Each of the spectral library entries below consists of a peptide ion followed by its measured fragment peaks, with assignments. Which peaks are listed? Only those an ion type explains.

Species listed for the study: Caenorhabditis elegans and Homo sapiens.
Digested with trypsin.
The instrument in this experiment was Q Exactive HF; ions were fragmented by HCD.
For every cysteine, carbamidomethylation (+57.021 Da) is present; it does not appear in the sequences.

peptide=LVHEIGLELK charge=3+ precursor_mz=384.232
801.47	4 "y7"
649.38	2 "b6"
559.35	3 "y5"
479.26	6 "b4"
389.24	3 "y3"
371.23	9 "y3-H2O"
366.18	6 "int. VHE"
350.22	5 "b3"
300.16	4 "int. EIG"
267.11	4 "int. HE"
260.20	9 "y2"
237.13	9 "int. VH"
185.16	3 "a2"
171.11	4 "int. IG"
147.11	17 "y1"
143.12	6 "int. IG-CO"
130.09	14 "y1-NH3"
129.10	13 "y1-H2O"
110.07	26 "immonium H"
102.05	10 "immonium E"
101.11	2 "immonium K"
86.10	100 "immonium L/I"
84.08	16 "immonium K-NH3"
84.04	9 "immonium E-H2O"
Match confidence: confident, 99%

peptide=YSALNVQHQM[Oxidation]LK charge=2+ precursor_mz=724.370
1013.52	29 "y8"
949.52	31 "y8-CH4SO"
899.47	11 "y7"
835.47	13 "y7-CH4SO"
800.40	18 "y6"
783.39	11 "y6-NH3"
736.41	14 "y6-CH4SO"
672.35	35 "y5"
642.84	8 "y11(2+)"
631.31	10 "b6-NH3"
599.32	6 "y10(2+)"
549.27	9 "b5"
535.29	15 "y4"
532.24	8 "b5-NH3"
518.27	11 "y4-NH3"
471.29	10 "y4-CH4SO"
407.23	19 "y3"
390.20	7 "y3-NH3"
343.23	10 "y3-CH4SO"
322.14	35 "b3"
304.13	100 "b3-H2O"
299.17	8 "int. ALN"
266.12	7 "int. QH"
260.20	12 "y2"
251.10	25 "b2"
233.09	66 "b2-H2O"
228.13	14 "int. LN"
223.11	30 "a2"
185.13	10 "int. AL"
157.13	9 "int. AL-CO"
147.11	37 "y1"
136.08	78 "immonium Y"
130.09	22 "y1-NH3"
129.10	35 "y1-H2O"
110.07	19 "immonium H"
Match confidence: confident, 99%

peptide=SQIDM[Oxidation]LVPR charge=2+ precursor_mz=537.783
859.47	5 "y7"
795.47	9 "y7-CH4SO"
746.38	8 "y6"
682.39	10 "y6-CH4SO"
567.36	5 "y5-CH4SO"
484.32	4 "y4"
371.24	4 "y3"
272.17	20 "y2"
216.10	34 "b2"
199.07	5 "b2-NH3"
198.09	5 "b2-H2O"
175.12	27 "y1"
158.09	5 "y1-NH3"
112.09	4 "immonium R-NH3"
101.07	7 "immonium Q"
88.04	5 "immonium D"
86.10	100 "immonium L/I"
84.04	11 "immonium Q-NH3"
Match confidence: confident, 99%

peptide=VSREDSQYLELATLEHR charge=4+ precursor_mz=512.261
968.52	42 "y8"
965.43	26 "b8"
948.41	9 "b8-NH3"
937.43	17 "a8"
839.48	60 "y7"
802.37	68 "b7"
784.35	9 "b7-H2O"
774.37	19 "a7"
726.39	95 "y6"
674.30	26 "b6"
655.35	96 "y5"
587.27	39 "b5"
554.30	44 "y4"
488.21	22 "int. SRED"
441.22	52 "y3"
423.21	10 "y3-H2O"
406.19	14 "int. YLE"
356.22	10 "int. LEL"
343.21	7 "b3"
312.18	100 "y2"
295.15	10 "y2-NH3"
277.15	31 "int. YL"
249.16	67 "int. YL-CO"
243.13	69 "int. LE"
225.12	10 "int. LE-H2O"
215.14	87 "int. TL"
197.13	21 "int. TL-H2O"
187.14	23 "int. TL-CO"
185.13	10 "int. LA"
175.12	69 "y1"
173.09	7 "int. AT"
159.11	10 "a2"
157.13	14 "int. LA-CO"
Match confidence: confident, 99%